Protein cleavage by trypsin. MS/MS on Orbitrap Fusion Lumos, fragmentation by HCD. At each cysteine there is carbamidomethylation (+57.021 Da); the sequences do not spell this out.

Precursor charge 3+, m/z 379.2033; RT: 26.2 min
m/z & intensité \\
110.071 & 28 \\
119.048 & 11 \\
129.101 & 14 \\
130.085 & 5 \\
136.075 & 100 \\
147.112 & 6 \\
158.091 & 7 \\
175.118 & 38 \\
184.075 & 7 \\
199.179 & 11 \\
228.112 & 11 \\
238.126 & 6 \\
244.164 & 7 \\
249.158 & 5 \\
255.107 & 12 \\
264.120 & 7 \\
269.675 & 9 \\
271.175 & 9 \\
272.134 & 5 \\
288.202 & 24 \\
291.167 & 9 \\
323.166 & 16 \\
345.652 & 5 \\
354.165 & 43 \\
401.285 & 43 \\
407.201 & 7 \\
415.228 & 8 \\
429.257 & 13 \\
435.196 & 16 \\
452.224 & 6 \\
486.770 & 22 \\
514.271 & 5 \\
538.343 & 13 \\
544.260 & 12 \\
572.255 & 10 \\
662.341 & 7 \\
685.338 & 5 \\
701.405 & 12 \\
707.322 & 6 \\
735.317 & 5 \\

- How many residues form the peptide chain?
  8 residues in total.

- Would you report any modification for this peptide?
  Negative.

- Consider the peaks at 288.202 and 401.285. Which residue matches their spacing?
  The peaks are 113.083 apart, matching leucine or isoleucine (L/I) with residue mass 113.084.

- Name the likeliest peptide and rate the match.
  YDRYHLIR [0.99]

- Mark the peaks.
  immonium H = 110.071, immonium Y = 136.075, y1-NH3 = 158.091, y1 = 175.118, y4 2+ = 269.675, y2-NH3 = 271.175, internal DR = 272.134, y2 = 288.202, y3 = 401.285, a3 = 407.201, y6 2+ = 429.257, b3 = 435.196, y7 2+ = 486.770, y4 = 538.343, internal DRYH = 572.255, y5 = 701.405, a5 = 707.322, b5 = 735.317

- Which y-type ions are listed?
  y1, y2, y3, y4, y5, y6 and y7.

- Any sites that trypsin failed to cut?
  Yes; the enzyme missed 1, after R3.

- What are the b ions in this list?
  b3 and b5.

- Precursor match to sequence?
  We calculate m/z 379.2051, so the error is -4.7 ppm.